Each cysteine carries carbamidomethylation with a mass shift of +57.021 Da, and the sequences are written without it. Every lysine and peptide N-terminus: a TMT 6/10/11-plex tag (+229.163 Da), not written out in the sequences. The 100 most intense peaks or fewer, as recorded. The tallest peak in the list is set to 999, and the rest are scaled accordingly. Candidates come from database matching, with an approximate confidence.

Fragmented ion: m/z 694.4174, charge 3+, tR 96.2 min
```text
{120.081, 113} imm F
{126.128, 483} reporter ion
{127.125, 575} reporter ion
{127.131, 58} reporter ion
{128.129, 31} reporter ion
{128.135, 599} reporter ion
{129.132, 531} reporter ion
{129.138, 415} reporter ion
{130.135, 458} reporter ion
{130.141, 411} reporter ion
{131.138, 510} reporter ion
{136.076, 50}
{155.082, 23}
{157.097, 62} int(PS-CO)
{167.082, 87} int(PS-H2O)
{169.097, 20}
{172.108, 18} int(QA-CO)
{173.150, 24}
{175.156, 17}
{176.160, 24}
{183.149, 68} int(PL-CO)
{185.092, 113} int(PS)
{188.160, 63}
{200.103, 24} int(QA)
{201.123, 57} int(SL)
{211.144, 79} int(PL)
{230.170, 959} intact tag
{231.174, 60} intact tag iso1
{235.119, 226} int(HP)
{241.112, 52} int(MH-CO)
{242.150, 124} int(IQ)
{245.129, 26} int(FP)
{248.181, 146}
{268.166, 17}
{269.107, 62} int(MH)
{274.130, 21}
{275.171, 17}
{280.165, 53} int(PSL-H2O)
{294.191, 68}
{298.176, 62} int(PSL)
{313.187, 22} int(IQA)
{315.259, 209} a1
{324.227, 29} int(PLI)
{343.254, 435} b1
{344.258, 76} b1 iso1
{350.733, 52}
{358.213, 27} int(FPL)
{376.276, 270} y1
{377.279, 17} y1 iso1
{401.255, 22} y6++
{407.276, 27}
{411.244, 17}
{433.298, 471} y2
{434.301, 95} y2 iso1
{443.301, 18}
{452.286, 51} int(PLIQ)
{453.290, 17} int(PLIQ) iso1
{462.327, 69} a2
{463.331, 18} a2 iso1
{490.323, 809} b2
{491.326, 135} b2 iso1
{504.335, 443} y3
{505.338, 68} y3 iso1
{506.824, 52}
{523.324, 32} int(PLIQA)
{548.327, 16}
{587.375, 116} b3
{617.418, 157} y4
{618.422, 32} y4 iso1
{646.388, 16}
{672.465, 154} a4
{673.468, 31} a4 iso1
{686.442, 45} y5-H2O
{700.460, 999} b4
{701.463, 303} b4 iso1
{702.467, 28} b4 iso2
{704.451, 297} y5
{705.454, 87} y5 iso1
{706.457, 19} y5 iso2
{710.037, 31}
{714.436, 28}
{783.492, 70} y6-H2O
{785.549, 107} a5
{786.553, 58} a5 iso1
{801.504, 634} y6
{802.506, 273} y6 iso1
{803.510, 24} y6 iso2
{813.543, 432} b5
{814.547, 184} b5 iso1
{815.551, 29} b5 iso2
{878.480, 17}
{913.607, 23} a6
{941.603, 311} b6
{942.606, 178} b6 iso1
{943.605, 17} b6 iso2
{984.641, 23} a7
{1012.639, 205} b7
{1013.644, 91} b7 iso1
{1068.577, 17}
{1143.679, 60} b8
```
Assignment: LFPLIQAMHPSLAGK
Confidence: 0.99
Modified residues: only the fixed ones
Monoisotopic mass: 2080.2273 Da
Precursor mass error: +1.5 ppm
Share of listed intensity explained: 95%
Bond coverage: 14 of 14
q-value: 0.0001
Organism: Mus musculus
Measured neutral mass: 2080.230 Da
Residues the ladder does not order: none

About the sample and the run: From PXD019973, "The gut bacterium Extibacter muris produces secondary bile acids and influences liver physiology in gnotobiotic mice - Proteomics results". In terms of species, the sample is from Mus musculus. Experimental condition: material: liver. Peptides were generated by digestion with trypsin. Recorded on Q Exactive HF.